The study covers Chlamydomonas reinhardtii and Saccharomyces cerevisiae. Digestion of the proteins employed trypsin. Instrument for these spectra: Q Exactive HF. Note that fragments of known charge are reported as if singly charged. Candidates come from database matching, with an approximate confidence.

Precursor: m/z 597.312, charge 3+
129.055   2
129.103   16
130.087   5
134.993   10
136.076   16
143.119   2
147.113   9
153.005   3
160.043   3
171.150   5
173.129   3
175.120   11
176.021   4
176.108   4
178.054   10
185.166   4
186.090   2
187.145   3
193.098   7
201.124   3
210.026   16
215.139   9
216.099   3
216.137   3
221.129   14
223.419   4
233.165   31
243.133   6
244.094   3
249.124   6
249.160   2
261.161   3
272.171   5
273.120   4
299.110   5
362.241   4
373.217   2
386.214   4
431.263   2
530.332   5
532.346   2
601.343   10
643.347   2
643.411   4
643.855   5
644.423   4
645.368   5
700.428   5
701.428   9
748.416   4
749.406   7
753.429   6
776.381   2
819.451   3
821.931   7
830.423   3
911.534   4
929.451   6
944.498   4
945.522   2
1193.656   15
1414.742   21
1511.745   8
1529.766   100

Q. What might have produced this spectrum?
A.
* FIDESIRVNDNQAIR | almost certain, 99%

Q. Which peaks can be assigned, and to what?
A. 175.120 -> y1, 601.343 -> y5, 830.423 -> y7, 643.347 -> y11 2+, 1414.742 -> y12, 1529.766 -> y13, 821.931 -> y14 2+, 261.161 -> b2, 1511.745 -> y13-H2O, 233.165 -> a2, 173.129 -> internal SI-CO, 201.124 -> internal SI

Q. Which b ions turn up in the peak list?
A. b2.

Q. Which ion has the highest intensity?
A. Assignment for m/z 1529.766: y13, i.e. the last 13 residues (DESIRVNDNQAIR), charge 1+.

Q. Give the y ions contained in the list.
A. y1, y5, y7, y11, y12, y13 and y14.